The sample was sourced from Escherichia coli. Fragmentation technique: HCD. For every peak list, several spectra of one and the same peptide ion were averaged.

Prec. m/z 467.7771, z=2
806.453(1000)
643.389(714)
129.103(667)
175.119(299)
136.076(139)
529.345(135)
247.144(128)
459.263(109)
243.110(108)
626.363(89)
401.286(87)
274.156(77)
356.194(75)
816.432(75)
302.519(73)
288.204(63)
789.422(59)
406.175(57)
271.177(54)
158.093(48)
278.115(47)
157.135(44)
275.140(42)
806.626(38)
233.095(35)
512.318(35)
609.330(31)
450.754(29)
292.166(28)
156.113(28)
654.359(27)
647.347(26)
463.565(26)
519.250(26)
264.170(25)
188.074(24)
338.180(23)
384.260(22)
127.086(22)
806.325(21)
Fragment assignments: 175.119 is y1 +R | 288.204 is y2 +I | 401.286 is y3 +L | 529.345 is y4 +Q | 643.389 is y5 +N | 806.453 is y6 +Y | 292.166 is b2 +KY | 647.347 is b5 +NQL | 158.093 is y1-17 | 271.177 is y2-17 | 384.260 is y3-17 | 512.318 is y4-17 | 626.363 is y5-17 | 789.422 is y6-17 | 274.156 is b2-18 | 275.140 is b2-17 | 264.170 is a2 | 459.263 is parent-17(2+) | 243.110 is int(NQ) | 278.115 is int(YN) | 356.194 is int(NQL) | 406.175 is int(YNQ) | 519.250 is int(YNQL) | 136.076 is imm. Y
Top candidate: KYNQLIR, probability 99%
Mods: none
Calculated mass: 933.5396 Da
Intensity explained: 72%
Bond coverage: 6 of 6
Species: Escherichia coli
Residues the ladder does not order: none